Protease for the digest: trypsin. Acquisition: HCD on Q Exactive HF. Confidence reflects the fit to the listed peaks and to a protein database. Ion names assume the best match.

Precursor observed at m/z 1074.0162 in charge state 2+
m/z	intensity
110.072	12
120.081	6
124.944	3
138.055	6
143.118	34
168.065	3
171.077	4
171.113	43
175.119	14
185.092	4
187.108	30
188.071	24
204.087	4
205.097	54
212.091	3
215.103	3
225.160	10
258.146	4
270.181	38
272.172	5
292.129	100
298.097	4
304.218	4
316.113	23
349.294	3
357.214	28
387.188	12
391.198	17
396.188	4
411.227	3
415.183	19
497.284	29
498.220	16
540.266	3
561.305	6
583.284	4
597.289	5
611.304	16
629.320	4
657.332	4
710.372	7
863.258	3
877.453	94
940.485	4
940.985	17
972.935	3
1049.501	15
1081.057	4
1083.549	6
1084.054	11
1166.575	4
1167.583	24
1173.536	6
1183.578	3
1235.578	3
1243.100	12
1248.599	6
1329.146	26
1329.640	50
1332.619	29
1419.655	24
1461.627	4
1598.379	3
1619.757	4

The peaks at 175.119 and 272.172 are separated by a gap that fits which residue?
That is a gap of 97.053, so it matches proline (P) (residue mass 97.053).

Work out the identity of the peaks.
y1 +R = 175.119, y2 +P = 272.172, y5 +PGA = 497.284, y9 = 877.453, y11 +GD = 1049.501, y14 +PAD = 1332.619, y15 +S = 1419.655, y17 +TV = 1619.757, b3 +AED = 316.113, b4 +V = 415.183, b6 +LT = 629.320, b6-H2O = 611.304, b7-H2O = 710.372, a4 = 387.188

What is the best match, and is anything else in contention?
AEDVLTVSPADGDPGPEPGAPR (prob. 0.99)

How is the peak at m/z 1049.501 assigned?
Identity of m/z 1049.501: y11 - the last 11 residues (GDPGPEPGAPR), charge 1+.

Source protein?
Alpha-1-syntrophin (SNTA1, Q13424), residues 36 to 57.

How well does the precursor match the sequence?
With a calculated m/z of 1074.0162, the error comes to 0.0 ppm.